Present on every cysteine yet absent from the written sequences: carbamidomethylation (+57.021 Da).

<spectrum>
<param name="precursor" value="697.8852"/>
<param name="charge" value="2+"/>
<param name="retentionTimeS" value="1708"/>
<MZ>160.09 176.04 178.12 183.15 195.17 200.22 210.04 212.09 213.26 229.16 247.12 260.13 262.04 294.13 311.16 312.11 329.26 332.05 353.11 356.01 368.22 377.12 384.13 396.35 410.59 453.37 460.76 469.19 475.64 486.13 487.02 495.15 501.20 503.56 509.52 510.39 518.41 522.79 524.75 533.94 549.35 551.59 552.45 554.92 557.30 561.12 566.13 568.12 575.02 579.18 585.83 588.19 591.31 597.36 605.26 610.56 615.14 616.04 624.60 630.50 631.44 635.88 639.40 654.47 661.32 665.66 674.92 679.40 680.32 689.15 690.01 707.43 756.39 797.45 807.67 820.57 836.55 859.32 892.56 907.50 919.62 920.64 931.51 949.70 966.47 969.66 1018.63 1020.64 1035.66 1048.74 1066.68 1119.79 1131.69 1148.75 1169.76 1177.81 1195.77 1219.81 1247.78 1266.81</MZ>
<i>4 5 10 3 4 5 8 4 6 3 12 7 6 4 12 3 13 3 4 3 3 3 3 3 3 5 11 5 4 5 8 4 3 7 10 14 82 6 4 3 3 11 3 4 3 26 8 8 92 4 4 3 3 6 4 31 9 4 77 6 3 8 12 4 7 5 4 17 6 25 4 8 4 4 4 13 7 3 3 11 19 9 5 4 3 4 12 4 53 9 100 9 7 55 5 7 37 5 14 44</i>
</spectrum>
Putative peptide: KAEPGRPAIDIVE [confident]
Elemental formula: C61H103N17O20
Bonds covered: 10 of 12
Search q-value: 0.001
Measured neutral mass: 1393.756 Da
Residues whose order the peaks leave open: G5-R6, P7-A8
Annotated peaks: 1066.68 -> y10, 575.02 -> b11++, 518.41 -> b10++, 624.60 -> b12++, 1148.75 -> b11, 1035.66 -> b10, 1266.81 -> y12, 1195.77 -> y11, 689.15 -> precursor-H2O++, 1247.78 -> b12, 329.26 -> b3, 639.40 -> b6, 247.12 -> y2, 311.16 -> b3-H2O, 1018.63 -> b10-NH3, 460.76 -> b9++, 920.64 -> b9, 1048.74 -> y10-H2O, 1131.69 -> b11-NH3, 1219.81 -> a12, 200.22 -> b2, 969.66 -> y9, 807.67 -> b8, 229.16 -> y2-H2O, 183.15 -> b2-NH3

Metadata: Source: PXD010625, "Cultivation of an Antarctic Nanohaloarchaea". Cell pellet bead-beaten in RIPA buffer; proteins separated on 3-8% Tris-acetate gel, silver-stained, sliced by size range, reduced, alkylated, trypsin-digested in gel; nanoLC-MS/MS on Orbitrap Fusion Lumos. Protein cleavage by trypsin. Spectrometer: Orbitrap Fusion Lumos. Fragments were measured at unit resolution, so match them within 0.5 m/z.